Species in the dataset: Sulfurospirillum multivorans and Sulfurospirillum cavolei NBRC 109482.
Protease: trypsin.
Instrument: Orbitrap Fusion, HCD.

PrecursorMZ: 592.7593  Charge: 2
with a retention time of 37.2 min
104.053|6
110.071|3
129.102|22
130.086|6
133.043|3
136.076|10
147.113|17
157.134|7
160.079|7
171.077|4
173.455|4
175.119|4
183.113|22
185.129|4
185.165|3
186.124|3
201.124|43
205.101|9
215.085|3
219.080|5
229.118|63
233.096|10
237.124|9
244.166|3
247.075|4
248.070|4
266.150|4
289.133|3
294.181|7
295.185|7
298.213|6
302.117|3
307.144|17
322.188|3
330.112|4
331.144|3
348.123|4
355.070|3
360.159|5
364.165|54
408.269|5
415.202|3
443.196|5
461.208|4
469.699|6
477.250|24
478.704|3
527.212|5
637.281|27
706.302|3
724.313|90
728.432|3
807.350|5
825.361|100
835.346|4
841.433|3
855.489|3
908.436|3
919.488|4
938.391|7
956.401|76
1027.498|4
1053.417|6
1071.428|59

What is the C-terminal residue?
It is lysine (K).

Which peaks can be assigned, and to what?
147.113 is y1+, 307.144 is y2+, 364.165 is y3+, 477.250 is y4+, 637.281 is y5+, 724.313 is y6+, 825.361 is y7+, 956.401 is y8+, 478.704 is y8++, 1071.428 is y9+, 229.118 is b2+, 360.159 is b3+, 461.208 is b4+, 129.102 is y1-H2O+, 130.086 is y1-NH3+, 289.133 is y2-H2O+, 706.302 is y6-H2O+, 807.350 is y7-H2O+, 938.391 is y8-H2O+, 469.699 is y8-H2O++, 1053.417 is y9-H2O+, 527.212 is y9-H2O++, 443.196 is b4-H2O+, 201.124 is a2+, 205.101 is internal MT-CO, 215.085 is internal MT-H2O, 219.080 is internal DM-CO, 233.096 is internal MT, 247.075 is internal DM, 248.070 is internal SC[Carbamidomethyl], 330.112 is internal DMT-H2O, 331.144 is internal C[Carbamidomethyl]IG, 348.123 is internal DMT, 104.053 is imm. M, 133.043 is imm. C(cam)

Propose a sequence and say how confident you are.
LDMTSC[Carbamidomethyl]IGC[Carbamidomethyl]K (confidence 0.99)

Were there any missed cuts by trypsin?
Missed sites: 0.

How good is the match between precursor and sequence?
Error in ppm: +0.4 (calculated m/z 592.7591).

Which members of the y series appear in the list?
y1, y2, y3, y4, y5, y6, y7, y8 and y9.

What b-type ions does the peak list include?
b2, b3 and b4.